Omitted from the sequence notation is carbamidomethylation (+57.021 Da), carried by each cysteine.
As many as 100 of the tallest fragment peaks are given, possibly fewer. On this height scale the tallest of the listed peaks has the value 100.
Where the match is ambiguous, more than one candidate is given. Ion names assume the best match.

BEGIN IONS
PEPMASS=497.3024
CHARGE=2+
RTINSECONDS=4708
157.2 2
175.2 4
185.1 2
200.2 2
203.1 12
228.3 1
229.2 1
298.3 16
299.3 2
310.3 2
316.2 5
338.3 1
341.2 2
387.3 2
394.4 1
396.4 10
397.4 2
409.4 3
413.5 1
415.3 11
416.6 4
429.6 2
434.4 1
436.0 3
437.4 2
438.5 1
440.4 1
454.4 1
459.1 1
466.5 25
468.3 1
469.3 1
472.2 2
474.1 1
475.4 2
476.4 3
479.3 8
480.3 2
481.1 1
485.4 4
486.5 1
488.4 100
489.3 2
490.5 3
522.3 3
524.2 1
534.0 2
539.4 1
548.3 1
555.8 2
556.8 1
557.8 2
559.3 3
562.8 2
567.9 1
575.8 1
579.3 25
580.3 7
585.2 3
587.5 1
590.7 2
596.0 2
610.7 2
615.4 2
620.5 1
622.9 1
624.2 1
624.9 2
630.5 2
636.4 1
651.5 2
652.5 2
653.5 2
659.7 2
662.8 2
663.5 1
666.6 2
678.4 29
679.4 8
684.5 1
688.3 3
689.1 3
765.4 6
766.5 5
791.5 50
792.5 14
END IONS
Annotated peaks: 409.4 (y3 +VYK); 522.3 (y4 +L); 579.3 (y5 +G); 678.4 (y6 +V); 791.5 (y7 +I); 396.4 (y7++); 203.1 (b2 +TT); 316.2 (b3 +I); 415.3 (b4 +V); 472.2 (b5 +G); 298.3 (b3-H2O); 175.2 (a2); 488.4 (precursor-H2O++); 580.3 (y5 isotope); 679.4 (y6 isotope); 792.5 (y7 isotope)
Plausible peptides:
* TTIVGLVYK | 99%
Modified residues: none | Chemical formula: C47H80N10O13 | Precursor mass error: -0.4 ppm | Matched intensity: 64% | From protein: Proteasome subunit beta (CGI_10011558, K1PVF6) | Position in protein: 40-48 | Species: Magallana gigas | Cleavage: one end was not made by the enzyme | Residues the ladder does not order: V7-K9

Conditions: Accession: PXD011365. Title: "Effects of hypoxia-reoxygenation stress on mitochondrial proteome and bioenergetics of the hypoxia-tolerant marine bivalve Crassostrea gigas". The material is from Magallana gigas. Conditions of this sample: material: gill mitochondria; extract: phosphoprotein-enriched mitochondrial proteins. The sample was digested using trypsin. The fragments were produced by CID. Expect fragment mass errors of up to 0.5 m/z.